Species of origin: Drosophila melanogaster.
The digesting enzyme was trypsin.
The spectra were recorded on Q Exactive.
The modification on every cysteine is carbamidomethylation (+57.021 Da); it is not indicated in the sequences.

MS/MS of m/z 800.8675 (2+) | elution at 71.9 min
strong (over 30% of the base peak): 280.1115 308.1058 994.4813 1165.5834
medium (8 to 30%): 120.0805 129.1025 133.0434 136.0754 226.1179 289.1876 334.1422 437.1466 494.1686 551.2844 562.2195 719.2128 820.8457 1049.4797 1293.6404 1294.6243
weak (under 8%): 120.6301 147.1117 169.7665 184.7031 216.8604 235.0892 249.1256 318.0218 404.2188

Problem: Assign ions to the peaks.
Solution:
ion	m/z
y1 +K	147.1117
y3 +AA	289.1876
y4 +D	404.2188
y5 +F	551.2844
y9	994.4813
y12 +EGI	1293.6404
b2 +CF	308.1058
b3 +E	437.1466
b4 +G	494.1686
y1-H2O	129.1025
a1	133.0434
a2	280.1115
imm F	120.0805

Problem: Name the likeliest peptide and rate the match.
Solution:
* CFEGINSLEFDAAK: 99%

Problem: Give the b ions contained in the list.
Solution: b2, b3 and b4.

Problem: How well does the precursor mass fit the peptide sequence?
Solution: Calc. m/z 800.8692, error -2.2 ppm.